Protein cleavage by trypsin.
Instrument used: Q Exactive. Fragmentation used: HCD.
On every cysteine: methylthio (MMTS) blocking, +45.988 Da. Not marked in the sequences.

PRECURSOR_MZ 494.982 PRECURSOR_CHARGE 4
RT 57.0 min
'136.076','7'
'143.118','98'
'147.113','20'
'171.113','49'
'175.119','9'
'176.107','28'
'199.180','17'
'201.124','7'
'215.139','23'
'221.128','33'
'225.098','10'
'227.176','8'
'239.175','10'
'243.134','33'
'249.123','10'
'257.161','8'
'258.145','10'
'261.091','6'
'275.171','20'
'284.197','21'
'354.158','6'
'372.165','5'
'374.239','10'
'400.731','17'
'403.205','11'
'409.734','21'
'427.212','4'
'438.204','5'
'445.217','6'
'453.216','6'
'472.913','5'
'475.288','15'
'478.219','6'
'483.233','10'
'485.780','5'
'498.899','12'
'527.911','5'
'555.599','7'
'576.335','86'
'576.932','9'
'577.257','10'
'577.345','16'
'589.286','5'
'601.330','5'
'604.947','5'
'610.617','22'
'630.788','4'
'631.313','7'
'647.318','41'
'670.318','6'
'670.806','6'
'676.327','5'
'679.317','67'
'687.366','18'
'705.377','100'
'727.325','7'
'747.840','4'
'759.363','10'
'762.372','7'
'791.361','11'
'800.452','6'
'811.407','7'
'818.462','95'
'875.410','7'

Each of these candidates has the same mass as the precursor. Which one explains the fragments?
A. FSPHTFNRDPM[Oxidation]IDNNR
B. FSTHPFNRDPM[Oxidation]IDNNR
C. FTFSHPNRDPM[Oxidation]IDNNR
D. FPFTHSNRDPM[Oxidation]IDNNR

Option C, FTFSHPNRDPM[Oxidation]IDNNR. Count of matched b and y ions: 7 for A, 7 for B, 15 for C and 7 for D.

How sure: 98%
What each peak is: y1 (175.119); y3 (403.205); y5 (631.313); y7 (875.410); y7++ (438.204); y10++ (630.788); y11++ (679.317); y11+++ (453.216); y12++ (747.840); y12+++ (498.899); y13++ (791.361); y13+++ (527.911); y14+++ (576.932); y15+++ (610.617); b2 (249.123); y7-CH4SO (811.407); y11-CH4SO++ (647.318); y11-H2O++ (670.318); y11-NH3++ (670.806); y13-CH4SO++ (759.363); a2 (221.128); int FSH-H2O (354.158); int FSH (372.165); int PNRD (483.233)